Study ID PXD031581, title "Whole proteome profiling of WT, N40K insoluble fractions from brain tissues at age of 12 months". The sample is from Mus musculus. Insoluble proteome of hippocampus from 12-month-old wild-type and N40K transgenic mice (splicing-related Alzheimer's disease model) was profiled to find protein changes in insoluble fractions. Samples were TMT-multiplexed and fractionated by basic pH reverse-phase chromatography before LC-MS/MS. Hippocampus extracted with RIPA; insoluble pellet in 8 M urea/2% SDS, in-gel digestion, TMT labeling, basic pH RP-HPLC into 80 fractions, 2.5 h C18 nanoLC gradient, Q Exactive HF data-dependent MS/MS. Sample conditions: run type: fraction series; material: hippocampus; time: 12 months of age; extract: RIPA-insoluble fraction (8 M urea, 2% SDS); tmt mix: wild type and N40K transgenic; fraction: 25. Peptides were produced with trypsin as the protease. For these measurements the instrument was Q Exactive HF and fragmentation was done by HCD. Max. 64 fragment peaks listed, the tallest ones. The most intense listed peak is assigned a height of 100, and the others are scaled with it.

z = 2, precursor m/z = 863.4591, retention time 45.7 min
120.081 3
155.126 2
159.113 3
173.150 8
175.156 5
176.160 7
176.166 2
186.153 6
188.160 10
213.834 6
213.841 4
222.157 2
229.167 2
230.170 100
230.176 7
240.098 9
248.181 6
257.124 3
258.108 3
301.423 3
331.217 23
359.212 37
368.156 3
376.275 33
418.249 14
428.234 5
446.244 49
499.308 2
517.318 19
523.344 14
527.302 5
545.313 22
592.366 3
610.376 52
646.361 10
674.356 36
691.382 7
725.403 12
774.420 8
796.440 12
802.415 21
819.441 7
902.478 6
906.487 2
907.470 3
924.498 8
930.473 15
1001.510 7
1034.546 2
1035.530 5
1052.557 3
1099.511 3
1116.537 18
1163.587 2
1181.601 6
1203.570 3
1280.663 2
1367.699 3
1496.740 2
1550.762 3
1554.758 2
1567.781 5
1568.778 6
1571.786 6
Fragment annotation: 376.275 y1+; 523.344 y2+; 610.376 y3+; 725.403 y4+; 796.440 y5+; 924.498 y6+; 1052.557 y7+; 1181.601 y8+; 1280.663 y9+; 1367.699 y10+; 359.212 b1+; 446.244 b2+; 545.313 b3+; 674.356 b4+; 802.415 b5+; 930.473 b6+; 1001.510 b7+; 1116.537 b8+; 1203.570 b9+; 592.366 y3-H2O+; 906.487 y6-H2O+; 907.470 y6-NH3+; 1034.546 y7-H2O+; 1035.530 y7-NH3+; 1163.587 y8-H2O+; 428.234 b2-H2O+; 527.302 b3-H2O+; 1099.511 b8-NH3+; 331.217 a1+; 418.249 a2+; 517.318 a3+; 646.361 a4+; 774.420 a5+; 902.478 a6+; 240.098 internal EQ-H2O; 257.124 internal QQ; 258.108 internal EQ; 120.081 Imm-F; 230.170 tag ion
What it could be:
1. [TMT6plex]-ESVEQQADSFK[TMT6plex] - 0.99
Mods: a TMT 6/10/11-plex tag on the N-terminus and a TMT 6/10/11-plex tag on K11; Formula: C69[13C]8H122N16[15N]2O26; Calculated monoisotopic mass: 1724.8987 Da; Explained intensity: 84%; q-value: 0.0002; Protein's organism: Mus musculus; Precursor neutral mass: 1724.904 Da